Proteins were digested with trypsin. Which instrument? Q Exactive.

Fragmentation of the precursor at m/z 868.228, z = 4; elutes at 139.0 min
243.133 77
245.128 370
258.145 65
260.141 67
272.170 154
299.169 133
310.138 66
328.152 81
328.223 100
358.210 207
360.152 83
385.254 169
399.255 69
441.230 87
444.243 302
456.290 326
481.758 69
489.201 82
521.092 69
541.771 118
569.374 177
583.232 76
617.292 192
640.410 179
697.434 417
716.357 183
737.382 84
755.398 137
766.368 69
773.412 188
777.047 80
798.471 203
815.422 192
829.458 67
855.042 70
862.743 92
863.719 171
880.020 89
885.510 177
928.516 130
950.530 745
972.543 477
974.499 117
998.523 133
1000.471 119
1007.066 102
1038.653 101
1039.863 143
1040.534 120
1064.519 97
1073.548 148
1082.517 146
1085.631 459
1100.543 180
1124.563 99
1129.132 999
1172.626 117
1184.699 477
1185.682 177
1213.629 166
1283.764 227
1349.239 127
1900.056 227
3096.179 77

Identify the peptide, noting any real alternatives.
  TIIATGSEPTELPFLPFDEKVVLSSTGALALPR, probability 99%

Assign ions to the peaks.
y2 272.170 | y3 385.254 | y4 456.290 | y5 569.374 | y6 640.410 | y7 697.434 | y8 798.471 | y9 885.510 | y10 972.543 | y11 1085.631 | y12 1184.699 | y13 1283.764 | y18 1900.056 | y18 2+ 950.530 | y19 2+ 1007.066 | y21 2+ 1129.132 | y22 2+ 1185.682 | y25 2+ 1349.239 | b3 328.223 | b4 399.255 | b8 773.412 | b11 1100.543 | b12 1213.629 | b8-H2O 755.398 | b11-H2O 1082.517 | p-H2O 4+ 863.719 | internal EL 243.133 | internal PF 245.128 | internal EK 258.145 | internal EPT-H2O 310.138 | internal EPT 328.152 | internal LPF 358.210 | internal PFD 360.152 | internal PTEL 441.230 | internal PFDEK 617.292 | internal PFDEKV 716.357

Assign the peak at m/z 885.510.
m/z 885.510 is y9: the last 9 residues (STGALALPR), charge 1+.

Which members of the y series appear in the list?
y2, y3, y4, y5, y6, y7, y8, y9, y10, y11, y12, y13, y18, y19, y21, y22 and y25.

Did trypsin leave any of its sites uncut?
After K20; 1 in total.

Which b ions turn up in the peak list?
b3, b4, b8, b11 and b12.